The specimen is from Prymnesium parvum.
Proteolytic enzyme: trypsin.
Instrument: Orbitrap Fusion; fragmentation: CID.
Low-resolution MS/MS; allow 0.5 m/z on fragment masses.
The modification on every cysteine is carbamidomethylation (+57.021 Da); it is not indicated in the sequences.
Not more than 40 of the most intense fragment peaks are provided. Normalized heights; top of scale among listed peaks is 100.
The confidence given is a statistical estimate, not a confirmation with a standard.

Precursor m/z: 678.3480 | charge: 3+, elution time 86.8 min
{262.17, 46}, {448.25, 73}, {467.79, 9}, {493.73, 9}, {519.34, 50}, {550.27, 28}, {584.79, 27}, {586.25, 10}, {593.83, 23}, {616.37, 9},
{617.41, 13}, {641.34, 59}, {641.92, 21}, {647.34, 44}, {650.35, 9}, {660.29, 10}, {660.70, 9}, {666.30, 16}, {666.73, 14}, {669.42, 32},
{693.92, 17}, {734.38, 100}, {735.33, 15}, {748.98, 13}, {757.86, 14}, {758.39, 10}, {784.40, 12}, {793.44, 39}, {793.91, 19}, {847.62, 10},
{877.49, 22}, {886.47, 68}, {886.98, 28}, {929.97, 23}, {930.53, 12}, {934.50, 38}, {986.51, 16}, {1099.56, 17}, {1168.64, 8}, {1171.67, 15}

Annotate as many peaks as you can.
262.17  y2
448.25  y3
519.34  y4
647.34  y5
734.38  y6
934.50  y8
467.79  y8++
617.41  y11++
986.51  b9
493.73  b9++
1099.56  b10
550.27  b10++
593.83  b11++
650.35  b12++
693.92  b13++
757.86  b14++
793.44  b15++
886.47  b16++
669.42  b6-NH3
1168.64  b11-H2O
584.79  b11-H2O++
641.34  b12-H2O++
748.98  b14-H2O++
784.40  b15-H2O++
877.49  b16-H2O++
929.97  b17++ or y17-H2O++
735.33  y6 13C

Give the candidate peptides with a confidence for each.
RVETSLNEGLSLSQAWSR
Confidence in the match: 99%
Other candidates: none close

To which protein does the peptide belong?
Photosystem II CP47 reaction center protein (psbB, Q2WEE6), residues 265 to 282.

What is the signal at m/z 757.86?
Assignment for m/z 757.86: b14++, i.e. the first 14 residues (RVETSLNEGLSLSQ), charge 2+.